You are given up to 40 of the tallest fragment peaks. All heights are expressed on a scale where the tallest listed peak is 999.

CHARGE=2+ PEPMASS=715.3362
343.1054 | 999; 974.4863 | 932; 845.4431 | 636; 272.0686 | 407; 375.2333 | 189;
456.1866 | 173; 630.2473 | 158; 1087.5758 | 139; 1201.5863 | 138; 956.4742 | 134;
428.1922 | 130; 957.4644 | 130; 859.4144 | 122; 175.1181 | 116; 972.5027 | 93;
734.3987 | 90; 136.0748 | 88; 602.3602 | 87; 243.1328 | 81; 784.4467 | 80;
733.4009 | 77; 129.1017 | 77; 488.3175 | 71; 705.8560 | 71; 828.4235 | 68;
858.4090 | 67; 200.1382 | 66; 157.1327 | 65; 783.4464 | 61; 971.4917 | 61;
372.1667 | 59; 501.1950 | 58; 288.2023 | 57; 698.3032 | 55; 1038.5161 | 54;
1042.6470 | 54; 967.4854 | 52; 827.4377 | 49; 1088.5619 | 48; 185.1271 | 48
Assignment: C[+57.0215]Q[-17.0265]ALEENNLSLR
Posterior probability: 75%
Competing matches: something unlisted, probability 25%
Fragment ions:
- 157.1327: internal AL-28
- 175.1181: y1
- 185.1271: internal AL
- 243.1328: internal LE
- 272.0686: b2
- 288.2023: y2
- 343.1054: b3
- 375.2333: y3
- 428.1922: a4
- 456.1866: b4
- 488.3175: y4
- 602.3602: y5
- 827.4377: y7-18
- 828.4235: y7-17
- 845.4431: y7
- 956.4742: y8-18
- 957.4644: y8-17
- 974.4863: y8
- 1087.5758: y9

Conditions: The sample comes from Homo sapiens. The sample: material: colon biopsy tissue; clinical group: severe ulcerative colitis; treatment: none (no infliximab history). The protease used was trypsin. The fragmentation method was HCD, and the measurements were made on Orbitrap Exploris 480.